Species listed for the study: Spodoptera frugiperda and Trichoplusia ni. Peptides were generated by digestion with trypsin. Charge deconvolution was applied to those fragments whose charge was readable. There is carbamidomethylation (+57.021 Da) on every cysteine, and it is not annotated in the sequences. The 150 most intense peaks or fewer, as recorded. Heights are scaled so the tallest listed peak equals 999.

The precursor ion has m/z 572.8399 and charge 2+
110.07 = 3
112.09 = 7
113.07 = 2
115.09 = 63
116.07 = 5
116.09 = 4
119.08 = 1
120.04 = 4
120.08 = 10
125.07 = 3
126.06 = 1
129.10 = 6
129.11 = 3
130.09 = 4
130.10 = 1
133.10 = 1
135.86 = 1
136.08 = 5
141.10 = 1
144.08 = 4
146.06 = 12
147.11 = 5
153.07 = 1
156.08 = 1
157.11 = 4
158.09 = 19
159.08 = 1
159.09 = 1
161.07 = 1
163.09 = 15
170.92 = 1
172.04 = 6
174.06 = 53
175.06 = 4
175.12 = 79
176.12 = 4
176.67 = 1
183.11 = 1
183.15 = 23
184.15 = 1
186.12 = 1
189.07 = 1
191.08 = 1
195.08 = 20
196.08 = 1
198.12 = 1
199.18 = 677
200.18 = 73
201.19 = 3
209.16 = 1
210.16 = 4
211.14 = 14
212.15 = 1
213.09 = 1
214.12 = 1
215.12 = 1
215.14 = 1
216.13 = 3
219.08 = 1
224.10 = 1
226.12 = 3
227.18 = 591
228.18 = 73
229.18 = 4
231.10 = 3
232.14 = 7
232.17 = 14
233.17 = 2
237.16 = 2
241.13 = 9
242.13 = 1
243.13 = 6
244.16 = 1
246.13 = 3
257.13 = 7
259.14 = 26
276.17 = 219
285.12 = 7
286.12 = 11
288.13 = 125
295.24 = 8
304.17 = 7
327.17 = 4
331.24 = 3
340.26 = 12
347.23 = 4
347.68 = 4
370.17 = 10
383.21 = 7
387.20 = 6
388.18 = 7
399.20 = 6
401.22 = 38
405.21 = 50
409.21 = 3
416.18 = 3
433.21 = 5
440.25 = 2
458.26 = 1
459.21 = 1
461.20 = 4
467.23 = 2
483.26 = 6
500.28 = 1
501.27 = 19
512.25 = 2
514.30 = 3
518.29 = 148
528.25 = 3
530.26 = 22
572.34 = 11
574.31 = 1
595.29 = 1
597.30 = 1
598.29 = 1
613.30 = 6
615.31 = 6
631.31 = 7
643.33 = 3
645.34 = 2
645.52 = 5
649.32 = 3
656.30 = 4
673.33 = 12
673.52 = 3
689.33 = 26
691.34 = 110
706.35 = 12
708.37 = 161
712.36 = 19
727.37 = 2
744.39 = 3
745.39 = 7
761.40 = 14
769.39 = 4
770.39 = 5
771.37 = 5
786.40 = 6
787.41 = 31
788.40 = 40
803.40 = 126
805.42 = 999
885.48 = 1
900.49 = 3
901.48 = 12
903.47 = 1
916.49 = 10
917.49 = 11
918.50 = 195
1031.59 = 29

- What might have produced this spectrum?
  LLLPW(+3.99)LETR - 0.90

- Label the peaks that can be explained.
  immonium R-NH3 112.09, immonium R 129.11, y1-H2O 157.11, y1-NH3 158.09, y1-NH3 M+1 159.09, y1 175.12, y1 M+1 176.12, int(LP-CO) 183.15, int(LP-CO) M+1 184.15, a2 199.18, a2 M+1 200.18, a2 M+2 201.19, b2-H2O 209.16, int(LP) 211.14, int(LP) M+1 212.15, int(ET-H2O) 213.09, int(LE-CO) 215.14, b2 227.18, b2 M+1 228.18, b2 M+2 229.18, int(ET) 231.10, int(LE) 243.13, y2-NH3 259.14, y2 276.17, int(PW(+3.99)) 288.13, int(W(+3.99)L) 304.17, b3 340.26, y3-H2O 387.20, y3-NH3 388.18, int(LPW(+3.99)) 401.22, y3 405.21, int(W(+3.99)LE) 433.21, y4-H2O 500.28, y4-NH3 501.27, int(LLPW(+3.99)) 514.30, y4 518.29, int(PW(+3.99)LE) 530.26, int(PW(+3.99)LET) 631.31, y5-NH3 691.34, y5 708.37, y6-H2O 787.41, y6-NH3 788.40, y6 805.42, y7-NH3 901.48, y7 918.50, y8 1031.59